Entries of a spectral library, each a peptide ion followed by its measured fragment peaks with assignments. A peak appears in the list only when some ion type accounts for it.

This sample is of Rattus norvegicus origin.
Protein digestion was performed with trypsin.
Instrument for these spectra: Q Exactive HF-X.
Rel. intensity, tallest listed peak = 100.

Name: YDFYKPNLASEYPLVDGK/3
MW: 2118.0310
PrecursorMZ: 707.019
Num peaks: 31
251.100 36 a2
279.100 47 b2
301.150 6 y3-H2O
310.210 10 PLV internal
314.690 10 y6 2+
319.160 33 y3
325.190 19 PNL internal
374.210 5 YPL internal
396.220 9 y7 2+
398.170 25 a3
400.220 10 y4-H2O
418.230 22 y4
425.240 24 PLVD internal
426.170 21 b3
453.280 9 KPNL internal
483.260 6 PNLAS internal
531.310 12 y5
589.220 4 b4
612.300 4 PNLASE internal
628.370 100 y6
693.350 5 y13-NH3 2+
757.400 4 y14-NH3 2+
765.910 8 y14 2+
773.420 9 y7-H2O
791.430 28 y7
920.470 9 y8
928.430 9 b7
1007.510 27 y9
1041.500 11 b8
1078.540 9 y10
1402.720 17 y13
Certainty: 0.99

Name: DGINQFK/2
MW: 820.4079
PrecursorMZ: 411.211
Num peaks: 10
258.140 9 a3
276.170 21 y2-H2O
294.180 47 y2
404.230 16 y3-H2O
405.210 20 y3-NH3
422.240 9 y3
519.250 36 y4-NH3
536.280 100 y4
649.370 12 y5
706.380 6 y6
Certainty: 0.99